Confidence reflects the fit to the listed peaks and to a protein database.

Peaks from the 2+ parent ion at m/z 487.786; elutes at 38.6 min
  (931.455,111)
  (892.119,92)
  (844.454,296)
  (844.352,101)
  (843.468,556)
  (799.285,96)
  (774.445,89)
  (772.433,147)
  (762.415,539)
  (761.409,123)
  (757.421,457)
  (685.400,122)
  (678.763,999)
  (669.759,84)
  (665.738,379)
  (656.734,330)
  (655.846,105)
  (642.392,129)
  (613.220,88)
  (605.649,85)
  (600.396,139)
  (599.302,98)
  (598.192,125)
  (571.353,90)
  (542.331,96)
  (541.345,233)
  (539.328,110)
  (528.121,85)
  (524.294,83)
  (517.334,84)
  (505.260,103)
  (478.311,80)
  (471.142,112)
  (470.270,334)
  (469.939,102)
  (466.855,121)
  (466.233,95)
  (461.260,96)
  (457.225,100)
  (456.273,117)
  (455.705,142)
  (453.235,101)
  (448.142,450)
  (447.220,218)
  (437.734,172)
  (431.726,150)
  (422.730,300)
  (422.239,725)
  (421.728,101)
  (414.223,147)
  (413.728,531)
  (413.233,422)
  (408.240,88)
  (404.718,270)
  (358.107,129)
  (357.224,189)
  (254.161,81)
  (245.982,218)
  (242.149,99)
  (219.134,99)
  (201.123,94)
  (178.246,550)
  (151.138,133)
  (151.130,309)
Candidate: SLRLTNSAL
Confidence: 0.99
Chemical formula: C41H75N13O14 | Monoisotopic mass: 973.5556 Da | Intensity explained: 27% | Bonds covered: 7 of 8 | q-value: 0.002 | From protein: Retrotransposon Gag-like protein 6 (RTL6, Q6ICC9) | Organism: Homo sapiens | Order not fixed by the main ion series: S1-L2
Peak annotations: 201.123 (b2), 357.224 (b3), 413.233 (b8-H2O++), 413.728 (b8-NH3++), 422.239 (b8++), 505.260 (y5), 571.353 (b5), 685.400 (b6), 757.421 (y7-NH3), 772.433 (b7), 774.445 (y7), 843.468 (b8)

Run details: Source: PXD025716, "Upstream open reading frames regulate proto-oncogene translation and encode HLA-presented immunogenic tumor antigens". The sample originates from Homo sapiens. Recorded for this sample: material: CD34-enriched hematopoietic progenitor cells from mobilized blood; clinical group: benign (no hematological malignancy); extract: HLA class I peptides (W6/32 immunoaffinity); method: nano-LC-MS/MS, Orbitrap Fusion Lumos, CID, positive. Protease treatment was omitted before the peptides were measured. Method used for fragmentation: CID.